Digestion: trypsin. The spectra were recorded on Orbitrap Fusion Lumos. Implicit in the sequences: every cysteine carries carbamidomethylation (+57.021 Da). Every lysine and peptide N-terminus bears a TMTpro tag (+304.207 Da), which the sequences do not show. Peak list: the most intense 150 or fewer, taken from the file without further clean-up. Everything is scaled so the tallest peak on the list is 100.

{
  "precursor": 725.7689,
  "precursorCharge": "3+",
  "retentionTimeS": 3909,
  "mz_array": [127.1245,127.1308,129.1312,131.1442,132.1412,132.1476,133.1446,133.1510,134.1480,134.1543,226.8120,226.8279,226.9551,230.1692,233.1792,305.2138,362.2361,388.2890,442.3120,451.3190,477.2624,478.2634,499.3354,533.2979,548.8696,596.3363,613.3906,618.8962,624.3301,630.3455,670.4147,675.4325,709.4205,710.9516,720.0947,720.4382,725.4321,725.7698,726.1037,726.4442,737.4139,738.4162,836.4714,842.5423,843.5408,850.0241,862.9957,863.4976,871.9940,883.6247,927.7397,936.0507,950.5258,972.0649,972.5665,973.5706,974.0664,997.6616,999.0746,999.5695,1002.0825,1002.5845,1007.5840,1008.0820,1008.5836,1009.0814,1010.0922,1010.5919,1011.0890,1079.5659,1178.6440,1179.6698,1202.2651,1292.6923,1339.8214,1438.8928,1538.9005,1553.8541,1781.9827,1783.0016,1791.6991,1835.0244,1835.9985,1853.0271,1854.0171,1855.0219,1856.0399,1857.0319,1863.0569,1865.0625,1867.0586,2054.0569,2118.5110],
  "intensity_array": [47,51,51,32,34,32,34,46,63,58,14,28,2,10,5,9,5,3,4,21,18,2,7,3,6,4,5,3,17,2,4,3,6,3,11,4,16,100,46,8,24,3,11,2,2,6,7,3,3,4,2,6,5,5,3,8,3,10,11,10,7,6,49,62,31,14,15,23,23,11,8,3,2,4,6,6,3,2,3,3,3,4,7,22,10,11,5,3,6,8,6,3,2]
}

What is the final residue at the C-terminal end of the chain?
Residue: lysine (K).

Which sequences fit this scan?
GDFIVNQ(deam)VNKK
Est. probability: 99%

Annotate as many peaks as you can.
451.3190,y1
883.6247,y2
442.3120,y2(2+)
997.6616,y3
499.3354,y3(2+)
548.8696,y4(2+)
613.3906,y5(2+)
1339.8214,y6
670.4147,y6(2+)
1438.8928,y7
850.0241,y9(2+)
362.2361,b1
477.2624,b2
624.3301,b3
737.4139,b4
950.5258,b6
1079.5659,b7
1178.6440,b8
1292.6923,b9
862.9957,b10(2+)
596.3363,a3
709.4205,a4
720.0947,prec-NH3(3+)
725.7698,prec(3+)
305.2138,cleaved tag
127.1245,reporter
127.1308,reporter
129.1312,reporter
131.1442,reporter
132.1412,reporter
132.1476,reporter
133.1446,reporter
133.1510,reporter
134.1480,reporter
134.1543,reporter
478.2634,b2 isotope
726.1037,prec(3+) isotope
726.4442,prec(3+) 2nd isotope
738.4162,b4 isotope
863.4976,b10(2+) isotope

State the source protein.
Elongation factor G 2 (fusA2, Q6MP77), residues 339 to 349.

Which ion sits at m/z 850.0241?
mz=850.0241; ion=y9(2+); description=the last 9 residues (FIVNQVNKK), charge 2+

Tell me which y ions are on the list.
y1, y2, y3, y4, y5, y6, y7 and y9.